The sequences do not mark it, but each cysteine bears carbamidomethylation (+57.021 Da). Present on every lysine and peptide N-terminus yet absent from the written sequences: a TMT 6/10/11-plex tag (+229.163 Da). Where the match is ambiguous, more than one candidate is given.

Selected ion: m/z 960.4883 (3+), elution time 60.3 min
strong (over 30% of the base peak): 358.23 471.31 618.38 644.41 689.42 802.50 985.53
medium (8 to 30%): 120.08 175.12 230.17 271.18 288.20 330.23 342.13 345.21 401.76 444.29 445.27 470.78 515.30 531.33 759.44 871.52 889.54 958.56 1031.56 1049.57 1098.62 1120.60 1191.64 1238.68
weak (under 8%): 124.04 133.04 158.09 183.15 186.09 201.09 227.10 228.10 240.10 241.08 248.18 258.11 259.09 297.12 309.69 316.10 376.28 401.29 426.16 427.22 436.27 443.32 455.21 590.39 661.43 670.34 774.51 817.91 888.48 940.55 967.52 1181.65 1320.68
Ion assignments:
y1 +R	175.12
y2 +I	288.20
y4 +GV	444.29
y5 +S	531.33
y6 +L	644.41
y7 +D	759.44
y8 +E	888.48
y9 +P	985.53
y10 +L	1098.62
b1 +Q	358.23
b2 +L	471.31
b3 +F	618.38
b4 +A	689.42
b5 +L	802.50
b6 +S	889.54
b7 +C	1049.57
b8 +A	1120.60
b9 +A	1191.64
b10 +E	1320.68
y1-17	158.09
y2-17	271.18
y9-18	967.52
y11-64	1181.65
y12-64	1238.68
b6-18	871.52
b7-18	1031.56
a1	330.23
a2	443.32
a3	590.39
a4	661.43
a5	774.51
internal QG	186.09
internal AE	201.09
internal PE	227.10
internal EQ-18	240.10
internal EE-18	241.08
internal EQ	258.11
internal EE	259.09
internal PED	342.13
internal LPED	455.21
imm. F	120.08
imm. C(cam)	133.04
intact tag	230.17
Interpretation: QLFALSCAAEEQGM[Oxidation]LPEDLSGVIR, probability 99%
Modified residues: oxidation on M14; Chemical formula: C121[13C]4H204N31[15N]O41S2; Mass error: +0.8 ppm; Share of listed intensity explained: 83%; Cleavages seen: 19 of 23; Taxon: Rattus norvegicus; Neutral mass: 2878.443 Da; Residues the ladder does not order: E11-M14, G21-V22

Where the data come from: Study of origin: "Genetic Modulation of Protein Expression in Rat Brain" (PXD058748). The sample was taken from Rattus norvegicus. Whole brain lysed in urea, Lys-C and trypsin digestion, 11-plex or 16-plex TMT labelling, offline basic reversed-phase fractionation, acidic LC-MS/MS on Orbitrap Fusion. Experimental condition: material: whole brain. Digest: trypsin. Mass spectrometer Orbitrap Fusion, fragmentation HCD.